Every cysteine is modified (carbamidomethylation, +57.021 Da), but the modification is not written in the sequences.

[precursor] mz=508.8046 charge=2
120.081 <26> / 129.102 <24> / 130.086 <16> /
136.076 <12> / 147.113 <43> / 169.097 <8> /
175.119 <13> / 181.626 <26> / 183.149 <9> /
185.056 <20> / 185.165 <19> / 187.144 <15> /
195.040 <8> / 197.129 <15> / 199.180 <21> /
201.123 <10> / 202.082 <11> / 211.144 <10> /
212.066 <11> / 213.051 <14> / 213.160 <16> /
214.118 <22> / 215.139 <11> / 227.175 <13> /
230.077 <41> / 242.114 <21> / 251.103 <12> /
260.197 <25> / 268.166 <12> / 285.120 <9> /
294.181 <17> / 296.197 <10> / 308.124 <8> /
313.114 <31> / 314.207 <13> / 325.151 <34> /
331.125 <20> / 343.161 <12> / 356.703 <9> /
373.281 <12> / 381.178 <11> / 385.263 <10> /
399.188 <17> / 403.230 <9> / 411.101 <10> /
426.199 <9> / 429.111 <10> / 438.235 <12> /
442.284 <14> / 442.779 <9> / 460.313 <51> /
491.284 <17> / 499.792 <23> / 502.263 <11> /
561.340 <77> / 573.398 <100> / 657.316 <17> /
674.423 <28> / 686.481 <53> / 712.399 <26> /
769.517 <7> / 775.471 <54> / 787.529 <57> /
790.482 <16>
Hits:
* DNTLLSLLK, confident
Modifications: none
Chemical formula: C45H81N11O15
Error: +3.2 ppm
Share of listed intensity explained: 52%
Backbone bonds with an ion: 7 of 8
Species: Cricetulus griseus
Residues whose order the peaks leave open: D1-N2
Ion assignments:
120.081 <26> n/a / 129.102 <24> y1-H2O / 130.086 <16> y1-NH3 /
136.076 <12> n/a / 147.113 <43> y1 / 169.097 <8> n/a /
175.119 <13> n/a / 181.626 <26> n/a / 183.149 <9> n/a /
185.056 <20> n/a / 185.165 <19> n/a / 187.144 <15> TL-CO internal /
195.040 <8> n/a / 197.129 <15> TL-H2O internal / 199.180 <21> LL-CO internal /
201.123 <10> LS internal / 202.082 <11> a2 / 211.144 <10> n/a /
212.066 <11> b2-H2O / 213.051 <14> b2-NH3 / 213.160 <16> n/a /
214.118 <22> n/a / 215.139 <11> TL internal / 227.175 <13> LL internal /
230.077 <41> b2 / 242.114 <21> n/a / 251.103 <12> n/a /
260.197 <25> y2 / 268.166 <12> n/a / 285.120 <9> n/a /
294.181 <17> n/a / 296.197 <10> LLS-H2O internal / 308.124 <8> n/a /
313.114 <31> b3-H2O / 314.207 <13> LLS internal / 325.151 <34> n/a /
331.125 <20> b3 / 343.161 <12> n/a / 356.703 <9> n/a /
373.281 <12> y3 / 381.178 <11> n/a / 385.263 <10> y7-H2O 2+ /
399.188 <17> n/a / 403.230 <9> n/a / 411.101 <10> n/a /
426.199 <9> b4-H2O / 429.111 <10> n/a / 438.235 <12> n/a /
442.284 <14> y8-H2O 2+ / 442.779 <9> y8-NH3 2+ / 460.313 <51> y4 /
491.284 <17> n/a / 499.792 <23> p-H2O 2+ / 502.263 <11> n/a /
561.340 <77> n/a / 573.398 <100> y5 / 657.316 <17> n/a /
674.423 <28> n/a / 686.481 <53> y6 / 712.399 <26> n/a /
769.517 <7> y7-H2O / 775.471 <54> n/a / 787.529 <57> y7 /
790.482 <16> n/a

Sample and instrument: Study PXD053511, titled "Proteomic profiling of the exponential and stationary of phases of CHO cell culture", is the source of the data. This sample is of Cricetulus griseus origin. Sample details: strain: CHO-K1GS (non-antibody producing); material: cell pellet; medium: CD FortiCHO with 4 mM L-glutamine; treatment: cycloheximide before harvest; dose: 100 µg/ml for 5 min; time: 96 h (exponential phase). The digesting enzyme was trypsin. Acquisition details: instrument Orbitrap Eclipse, fragmentation HCD.